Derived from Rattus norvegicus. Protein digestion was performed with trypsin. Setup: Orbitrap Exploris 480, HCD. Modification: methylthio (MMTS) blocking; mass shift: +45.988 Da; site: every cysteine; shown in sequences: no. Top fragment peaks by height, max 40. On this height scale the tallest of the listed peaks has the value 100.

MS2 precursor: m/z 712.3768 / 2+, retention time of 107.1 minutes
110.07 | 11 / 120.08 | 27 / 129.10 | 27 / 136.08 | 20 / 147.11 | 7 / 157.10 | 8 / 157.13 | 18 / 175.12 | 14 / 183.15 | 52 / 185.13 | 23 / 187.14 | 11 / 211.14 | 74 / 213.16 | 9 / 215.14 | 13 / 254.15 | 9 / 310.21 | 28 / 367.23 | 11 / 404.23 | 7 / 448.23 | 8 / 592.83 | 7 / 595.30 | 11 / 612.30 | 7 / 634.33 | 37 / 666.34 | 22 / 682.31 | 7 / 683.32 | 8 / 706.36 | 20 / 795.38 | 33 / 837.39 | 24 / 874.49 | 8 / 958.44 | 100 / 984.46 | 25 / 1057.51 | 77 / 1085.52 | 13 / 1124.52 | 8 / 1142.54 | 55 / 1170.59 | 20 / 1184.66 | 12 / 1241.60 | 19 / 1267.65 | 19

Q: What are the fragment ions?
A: y1+ = 175.12, y3+ = 448.23, y4+ = 595.30, y5+ = 666.34, y6+ = 795.38, y7+ = 958.44, y8+ = 1057.51, y9+ = 1170.59, y10+ = 1267.65, y10++ = 634.33, b2+ = 157.10, b3+ = 254.15, b4+ = 367.23, a2+ = 129.10, internal PL-CO = 183.15, internal PL = 211.14, internal LV = 213.16, internal VPL = 310.21, Imm-F = 120.08, Imm-Y = 136.08

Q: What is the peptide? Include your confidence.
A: GVPLVYEAFSWR
Estimated confidence: 99%